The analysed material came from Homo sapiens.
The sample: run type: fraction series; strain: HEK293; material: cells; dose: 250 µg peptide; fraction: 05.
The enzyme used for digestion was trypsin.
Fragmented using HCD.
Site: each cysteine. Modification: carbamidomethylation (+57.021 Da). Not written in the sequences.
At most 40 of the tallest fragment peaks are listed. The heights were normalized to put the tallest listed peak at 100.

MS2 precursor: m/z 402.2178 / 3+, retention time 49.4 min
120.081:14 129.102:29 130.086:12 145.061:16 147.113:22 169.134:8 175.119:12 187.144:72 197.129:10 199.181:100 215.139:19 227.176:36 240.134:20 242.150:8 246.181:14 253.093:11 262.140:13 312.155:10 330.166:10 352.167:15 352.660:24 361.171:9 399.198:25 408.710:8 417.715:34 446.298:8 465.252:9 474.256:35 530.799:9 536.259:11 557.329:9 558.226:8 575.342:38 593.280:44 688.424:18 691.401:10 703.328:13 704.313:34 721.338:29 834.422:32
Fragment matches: 147.113 -> y1 +K, 262.140 -> y2 +D, 399.198 -> y3 +H, 536.259 -> y4 +H, 593.280 -> y5 +G, 721.338 -> y6 +Q, 361.171 -> y6^2+, 834.422 -> y7 +L, 417.715 -> y7^2+, 474.256 -> y8^2+ +L, 530.799 -> y9^2+ +L, 145.061 -> b1 +[Carbamyl]-T, 129.102 -> y1-H2O, 130.086 -> y1-NH3, 703.328 -> y6-H2O, 704.313 -> y6-NH3, 352.167 -> y6-H2O^2+, 352.660 -> y6-NH3^2+, 408.710 -> y7-H2O^2+, 465.252 -> y8-H2O^2+, 240.134 -> b2-H2O, 199.181 -> int. LL-CO, 227.176 -> int. LL, 242.150 -> int. LQ, 253.093 -> int. HD
Proposed peptide: [Carbamyl]-TLLLQGHHDK (0.99)
Modified residues: carbamylation on the N-terminus; Formula: C52H85N17O16; Mass error: -3.7 ppm; Backbone bonds with an ion: 9 of 9; From protein: WD repeat and FYVE domain-containing protein 1 (WDFY1, Q8IWB7); Observed mass: 1203.632 Da